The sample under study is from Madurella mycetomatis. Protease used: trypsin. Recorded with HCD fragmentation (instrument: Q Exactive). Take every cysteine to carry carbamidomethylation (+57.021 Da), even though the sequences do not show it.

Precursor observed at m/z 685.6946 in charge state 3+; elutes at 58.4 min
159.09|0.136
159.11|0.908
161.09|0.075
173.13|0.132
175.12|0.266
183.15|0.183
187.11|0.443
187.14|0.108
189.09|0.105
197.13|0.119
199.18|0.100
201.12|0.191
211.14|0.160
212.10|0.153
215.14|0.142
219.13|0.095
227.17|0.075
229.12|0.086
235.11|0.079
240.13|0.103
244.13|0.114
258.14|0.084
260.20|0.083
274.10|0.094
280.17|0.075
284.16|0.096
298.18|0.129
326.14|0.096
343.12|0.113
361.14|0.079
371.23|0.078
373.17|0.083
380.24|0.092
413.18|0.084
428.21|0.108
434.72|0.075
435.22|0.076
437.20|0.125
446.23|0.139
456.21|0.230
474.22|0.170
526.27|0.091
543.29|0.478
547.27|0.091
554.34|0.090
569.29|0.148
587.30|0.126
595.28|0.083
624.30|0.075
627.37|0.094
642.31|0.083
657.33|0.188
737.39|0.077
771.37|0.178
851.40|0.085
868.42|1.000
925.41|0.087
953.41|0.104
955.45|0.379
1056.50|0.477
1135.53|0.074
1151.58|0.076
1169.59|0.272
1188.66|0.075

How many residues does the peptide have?
Residues: 20.

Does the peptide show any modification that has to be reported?
No, none.

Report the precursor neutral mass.
From (m/z − 1.00728) × 3 we get 2054.062 Da.

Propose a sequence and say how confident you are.
#1 SVLSGDTLILTSPNNPAAER (high)

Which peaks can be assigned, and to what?
- y1 +R, 175.12
- y4 +AAE, 446.23
- y5 +P, 543.29
- y6 +N, 657.33
- y7 +N, 771.37
- y8 +P, 868.42
- y8²⁺, 434.72
- y9 +S, 955.45
- y10 +T, 1056.50
- y11 +L, 1169.59
- b2 +SV, 187.11
- y5-NH3, 526.27
- y8-NH3, 851.40
- y11-H2O, 1151.58
- b7-H2O, 642.31
- a2, 159.11
- TS-CO internal, 161.09
- LS-CO internal, 173.13
- TL-CO internal, 187.14
- TS internal, 189.09
- TL-H2O internal, 197.13
- LI-CO internal, 199.18
- LS internal, 201.12
- PN internal, 212.10
- TL internal, 215.14
- LI internal, 227.17
- PAA internal, 240.13
- LSG internal, 258.14
- GDT internal, 274.10
- PNN internal, 326.14
- SGDT internal, 361.14
- LSGD internal, 373.17
- SPNN internal, 413.18
- y8²⁺ iso1, 435.22

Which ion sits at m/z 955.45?
The ion y9 gives the peak at m/z 955.45; it corresponds to the last 9 residues (SPNNPAAER), charge 1+.